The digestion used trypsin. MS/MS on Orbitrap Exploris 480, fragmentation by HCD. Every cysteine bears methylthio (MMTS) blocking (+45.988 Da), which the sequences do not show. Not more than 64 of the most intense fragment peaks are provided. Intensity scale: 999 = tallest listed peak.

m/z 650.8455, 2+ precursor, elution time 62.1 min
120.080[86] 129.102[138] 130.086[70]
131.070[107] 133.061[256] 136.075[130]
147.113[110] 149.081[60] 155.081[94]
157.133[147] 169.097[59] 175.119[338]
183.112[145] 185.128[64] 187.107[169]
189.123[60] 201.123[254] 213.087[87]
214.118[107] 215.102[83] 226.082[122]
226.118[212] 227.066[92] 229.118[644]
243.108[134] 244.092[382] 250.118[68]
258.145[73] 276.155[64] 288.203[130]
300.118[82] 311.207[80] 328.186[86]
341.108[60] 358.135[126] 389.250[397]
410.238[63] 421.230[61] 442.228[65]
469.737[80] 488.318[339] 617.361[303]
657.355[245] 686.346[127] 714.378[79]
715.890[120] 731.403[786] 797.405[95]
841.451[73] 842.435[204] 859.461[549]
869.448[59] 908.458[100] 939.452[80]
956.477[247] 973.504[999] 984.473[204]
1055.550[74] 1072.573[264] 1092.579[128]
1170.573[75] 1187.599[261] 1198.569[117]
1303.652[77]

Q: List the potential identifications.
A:
- LDVNQNEVTLR [0.99]

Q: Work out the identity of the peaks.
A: 175.119 = y1 | 187.107 = internal DV-CO | 201.123 = a2 | 214.118 = internal VN | 215.102 = internal DV | 226.082 = internal NE-H2O | 229.118 = b2 | 243.108 = internal NQ | 244.092 = internal NE | 288.203 = y2 | 328.186 = b3 | 389.250 = y3 | 421.230 = y7-H2O^2+ | 442.228 = b4 | 488.318 = y4 | 617.361 = y5 | 714.378 = y6-NH3 | 731.403 = y6 | 841.451 = y7-H2O | 842.435 = y7-NH3 | 859.461 = y7 | 956.477 = y8-NH3 | 973.504 = y8 | 1055.550 = y9-NH3 | 1072.573 = y9 | 1170.573 = y10-NH3 | 1187.599 = y10

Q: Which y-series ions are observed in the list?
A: y1, y2, y3, y4, y5, y6, y7, y8, y9 and y10.